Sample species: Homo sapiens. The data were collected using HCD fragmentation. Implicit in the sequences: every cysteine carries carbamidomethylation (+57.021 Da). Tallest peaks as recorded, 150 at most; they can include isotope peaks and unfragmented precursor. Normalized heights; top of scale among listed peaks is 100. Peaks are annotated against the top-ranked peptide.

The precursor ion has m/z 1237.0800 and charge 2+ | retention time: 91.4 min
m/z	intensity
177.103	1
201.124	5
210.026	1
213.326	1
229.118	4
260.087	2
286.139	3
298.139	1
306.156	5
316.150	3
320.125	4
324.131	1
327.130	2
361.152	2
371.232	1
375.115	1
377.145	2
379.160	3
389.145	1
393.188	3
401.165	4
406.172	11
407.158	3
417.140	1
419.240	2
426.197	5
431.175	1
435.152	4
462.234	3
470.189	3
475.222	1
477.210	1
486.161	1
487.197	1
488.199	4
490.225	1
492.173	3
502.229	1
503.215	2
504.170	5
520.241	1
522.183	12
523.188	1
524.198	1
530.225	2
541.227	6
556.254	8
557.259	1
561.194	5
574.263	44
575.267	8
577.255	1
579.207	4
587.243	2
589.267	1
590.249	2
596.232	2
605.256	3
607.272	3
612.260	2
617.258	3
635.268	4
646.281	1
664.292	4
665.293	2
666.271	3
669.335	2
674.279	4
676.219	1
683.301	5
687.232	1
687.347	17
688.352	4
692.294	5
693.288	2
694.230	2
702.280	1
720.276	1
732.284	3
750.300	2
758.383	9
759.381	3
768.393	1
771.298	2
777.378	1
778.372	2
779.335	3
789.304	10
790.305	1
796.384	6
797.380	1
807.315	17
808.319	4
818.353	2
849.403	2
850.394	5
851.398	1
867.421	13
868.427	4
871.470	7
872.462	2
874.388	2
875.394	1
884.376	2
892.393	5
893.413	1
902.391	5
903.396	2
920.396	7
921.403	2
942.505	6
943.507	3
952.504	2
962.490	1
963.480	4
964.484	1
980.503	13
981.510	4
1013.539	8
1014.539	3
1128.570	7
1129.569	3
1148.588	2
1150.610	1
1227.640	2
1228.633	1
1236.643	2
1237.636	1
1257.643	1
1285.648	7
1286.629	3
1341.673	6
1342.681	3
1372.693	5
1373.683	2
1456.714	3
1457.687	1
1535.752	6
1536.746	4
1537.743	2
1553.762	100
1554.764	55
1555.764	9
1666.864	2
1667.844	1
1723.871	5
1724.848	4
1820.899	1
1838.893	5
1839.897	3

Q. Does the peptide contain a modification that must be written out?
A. Affirmative: deamidation on N1.

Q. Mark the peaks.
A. 406.17 [y3 +HSY] | 477.21 [y4 +A] | 574.26 [y5 +P] | 687.35 [y6 +L] | 758.38 [y7 +A] | 871.47 [y8 +L] | 942.51 [y9 +A] | 1013.54 [y10 +A] | 1128.57 [y11 +D] | 1227.64 [y12 +V] | 1341.67 [y13 +N] | 1456.71 [y14 +D] | 1553.76 [y15 +P] | 777.38 [y15^2+] | 1723.87 [y17 +GI] | 1838.89 [y18 +D] | 229.12 [b2 +N[Deamidated]I] | 316.15 [b3 +S] | 431.18 [b4 +D] | 488.20 [b5 +G] | 635.27 [b6 +F] | 750.30 [b7 +D] | 807.32 [b8 +G] | 920.40 [b9 +I] | 556.25 [y5-H2O] | 669.34 [y6-H2O] | 1535.75 [y15-H2O] | 1820.90 [y18-H2O] | 298.14 [b3-H2O] | 470.19 [b5-H2O] | 617.26 [b6-H2O] | 732.28 [b7-H2O] | 789.30 [b8-H2O] | 902.39 [b9-H2O] | 201.12 [a2] | 607.27 [a6] | 260.09 [int SDG] | 286.14 [int DGI] | 306.16 [int PAH] | 320.13 [int DGF] | 327.13 [int PDN] | 377.15 [int GFDG] | 393.19 [int PAHS] | 407.16 [int SDGF] | 419.24 [int LPAH] | 426.20 [int PDNV] | 435.15 [int DGFD] | 541.23 [int PDNVD] | 612.26 [int PDNVDA] | 557.26 [y5-H2O iso1] | 575.27 [y5 iso1] | 688.35 [y6 iso1] | 759.38 [y7 iso1] | 790.31 [b8-H2O iso1] | 808.32 [b8 iso1] | 903.40 [b9-H2O iso1] | 921.40 [b9 iso1] | 943.51 [y9 iso1] | 1014.54 [y10 iso1] | 1129.57 [y11 iso1] | 1228.63 [y12 iso1] | 1342.68 [y13 iso1] | 1536.75 [y15-H2O iso1] | 1537.74 [y15-H2O iso2] | 1554.76 [y15 iso1] | 1555.76 [y15 iso2] | 1839.90 [y18 iso1]

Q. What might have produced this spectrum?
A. N[Deamidated]ISDGFDGIPDNVDAALALPAHSY (prob. 99%)

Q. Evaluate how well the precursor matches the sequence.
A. Calculated m/z: 1237.0795; error: +0.4 ppm.